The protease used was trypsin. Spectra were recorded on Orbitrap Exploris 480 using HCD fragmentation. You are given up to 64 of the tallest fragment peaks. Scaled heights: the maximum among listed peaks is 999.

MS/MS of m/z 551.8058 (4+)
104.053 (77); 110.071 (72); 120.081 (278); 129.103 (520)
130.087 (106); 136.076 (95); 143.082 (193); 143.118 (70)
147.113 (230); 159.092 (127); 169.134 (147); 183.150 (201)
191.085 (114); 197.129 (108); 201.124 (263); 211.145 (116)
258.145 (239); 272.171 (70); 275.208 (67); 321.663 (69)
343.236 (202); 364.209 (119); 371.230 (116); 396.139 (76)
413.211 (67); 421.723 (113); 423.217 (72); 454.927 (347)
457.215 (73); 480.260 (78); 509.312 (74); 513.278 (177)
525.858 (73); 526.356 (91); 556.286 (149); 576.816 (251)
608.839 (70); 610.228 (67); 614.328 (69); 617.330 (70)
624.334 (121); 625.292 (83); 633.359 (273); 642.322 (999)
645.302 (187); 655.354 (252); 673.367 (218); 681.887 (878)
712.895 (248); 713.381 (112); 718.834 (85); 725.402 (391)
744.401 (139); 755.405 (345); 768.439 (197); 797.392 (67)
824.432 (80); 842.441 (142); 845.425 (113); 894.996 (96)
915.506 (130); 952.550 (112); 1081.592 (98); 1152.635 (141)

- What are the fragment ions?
  129.103: y1-H2O, 130.087: y1-NH3, 136.076: Imm-Y, 147.113: y1, 183.150: int PL-CO, 201.124: int IS, 211.145: int PL, 275.208: y2, 321.663: b5^2, 413.211: b7-NH3^2, 421.723: b7^2, 454.927: y12^3, 509.312: y4, 513.278: b4, 576.816: y10^2, 614.328: a5, 624.334: y5, 625.292: b5-NH3, 633.359: y11^2, 642.322: b5, 673.367: y12-NH3^2, 681.887: y12^2, 725.402: y13^2, 755.405: b6, 824.432: b7-H2O, 842.441: b7, 952.550: y8, 1081.592: y9, 1152.635: y10

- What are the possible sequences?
  QRLDEISPLAESLKDAYKK
Match confidence: 99%
Alternative assignments: -
Further peaks fit a co-eluting peptide: NRADVVLFWGSNPMHAHPR [z=4] - 272.171: y2, 457.215: b4, 556.286: b5, 617.330: y5, 655.354: b6, 768.439: b7, 845.425: y7, 915.506: b8